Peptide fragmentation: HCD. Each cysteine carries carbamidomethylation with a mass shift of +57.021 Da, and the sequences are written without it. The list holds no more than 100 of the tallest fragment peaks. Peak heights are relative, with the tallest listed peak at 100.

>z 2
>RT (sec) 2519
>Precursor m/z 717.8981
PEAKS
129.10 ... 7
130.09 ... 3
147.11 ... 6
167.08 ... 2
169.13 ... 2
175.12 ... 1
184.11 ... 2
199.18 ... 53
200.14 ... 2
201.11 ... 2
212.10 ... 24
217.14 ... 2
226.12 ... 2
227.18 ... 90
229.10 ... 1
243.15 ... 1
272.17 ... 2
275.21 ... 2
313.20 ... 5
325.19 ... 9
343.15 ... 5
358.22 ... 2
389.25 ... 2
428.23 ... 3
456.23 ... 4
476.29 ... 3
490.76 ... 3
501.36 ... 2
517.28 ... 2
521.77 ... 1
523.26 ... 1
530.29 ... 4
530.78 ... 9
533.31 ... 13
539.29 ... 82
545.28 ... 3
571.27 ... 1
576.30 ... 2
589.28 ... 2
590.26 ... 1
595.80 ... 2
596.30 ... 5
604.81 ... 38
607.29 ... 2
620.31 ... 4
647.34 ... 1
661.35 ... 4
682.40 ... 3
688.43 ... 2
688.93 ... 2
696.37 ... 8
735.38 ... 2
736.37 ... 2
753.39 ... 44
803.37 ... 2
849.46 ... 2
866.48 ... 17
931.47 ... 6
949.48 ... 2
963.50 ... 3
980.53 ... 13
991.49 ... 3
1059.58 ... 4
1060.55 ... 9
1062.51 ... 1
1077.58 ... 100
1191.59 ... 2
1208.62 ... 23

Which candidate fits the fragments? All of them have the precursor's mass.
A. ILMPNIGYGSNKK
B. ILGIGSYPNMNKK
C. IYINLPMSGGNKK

Pick A, ILMPNIGYGSNKK. A count of matched b and y ions gives 18 for A, 8 for B and 4 for C.

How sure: firm, 99%
Peak identities: 129.10 -> y1-H2O, 130.09 -> y1-NH3, 147.11 -> y1, 184.11 -> internal PN-CO, 199.18 -> a2, 201.11 -> internal MP-CO, 212.10 -> internal PN, 227.18 -> b2, 229.10 -> internal MP, 243.15 -> internal NK, 275.21 -> y2, 325.19 -> internal PNI, 343.15 -> internal MPN, 358.22 -> b3, 389.25 -> y3, 456.23 -> internal LMPN, 476.29 -> y4, 490.76 -> y9^2+, 530.29 -> y10-H2O^2+, 530.78 -> y10-NH3^2+, 533.31 -> y5, 539.29 -> y10^2+, 545.28 -> internal PNIGY, 595.80 -> y11-H2O^2+, 596.30 -> y11-NH3^2+, 604.81 -> y11^2+, 661.35 -> y12^2+, 682.40 -> b6, 696.37 -> y6, 735.38 -> y7-H2O, 736.37 -> y7-NH3, 753.39 -> y7, 849.46 -> y8-NH3, 866.48 -> y8, 963.50 -> y9-NH3, 980.53 -> y9, 1059.58 -> y10-H2O, 1060.55 -> y10-NH3, 1077.58 -> y10, 1191.59 -> y11-NH3, 1208.62 -> y11